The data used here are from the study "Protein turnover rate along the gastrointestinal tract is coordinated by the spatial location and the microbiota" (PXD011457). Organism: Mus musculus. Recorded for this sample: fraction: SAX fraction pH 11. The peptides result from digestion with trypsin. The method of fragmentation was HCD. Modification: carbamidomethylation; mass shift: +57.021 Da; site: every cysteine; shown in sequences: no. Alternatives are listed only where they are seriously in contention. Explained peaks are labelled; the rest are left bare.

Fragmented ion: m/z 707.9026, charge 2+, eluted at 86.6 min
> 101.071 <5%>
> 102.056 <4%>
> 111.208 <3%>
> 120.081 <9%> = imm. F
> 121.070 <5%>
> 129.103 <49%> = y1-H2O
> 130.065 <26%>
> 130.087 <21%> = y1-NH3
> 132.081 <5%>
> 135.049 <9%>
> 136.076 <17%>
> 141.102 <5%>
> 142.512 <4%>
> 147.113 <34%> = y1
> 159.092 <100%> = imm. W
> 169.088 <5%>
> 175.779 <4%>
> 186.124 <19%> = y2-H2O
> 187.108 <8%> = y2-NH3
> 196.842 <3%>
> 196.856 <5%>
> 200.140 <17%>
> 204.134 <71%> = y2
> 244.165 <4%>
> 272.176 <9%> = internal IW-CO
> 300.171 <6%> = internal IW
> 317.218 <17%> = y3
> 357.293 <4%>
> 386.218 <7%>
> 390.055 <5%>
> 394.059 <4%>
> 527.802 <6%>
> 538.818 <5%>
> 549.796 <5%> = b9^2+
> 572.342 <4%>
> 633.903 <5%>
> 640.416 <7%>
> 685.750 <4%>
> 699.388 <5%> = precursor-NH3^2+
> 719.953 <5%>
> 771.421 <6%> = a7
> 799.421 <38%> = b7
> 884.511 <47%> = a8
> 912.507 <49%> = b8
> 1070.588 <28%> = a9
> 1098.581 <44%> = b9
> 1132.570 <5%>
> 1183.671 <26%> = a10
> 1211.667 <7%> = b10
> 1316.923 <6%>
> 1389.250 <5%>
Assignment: LPRNNGFIWIGK (probable)
PTMs: none
Precursor error: +1.8 ppm
Cleavages seen: 5 of 11
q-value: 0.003
From protein: Scinderin (Scin, Q60604)
Residues whose order the peaks leave open: L1-F7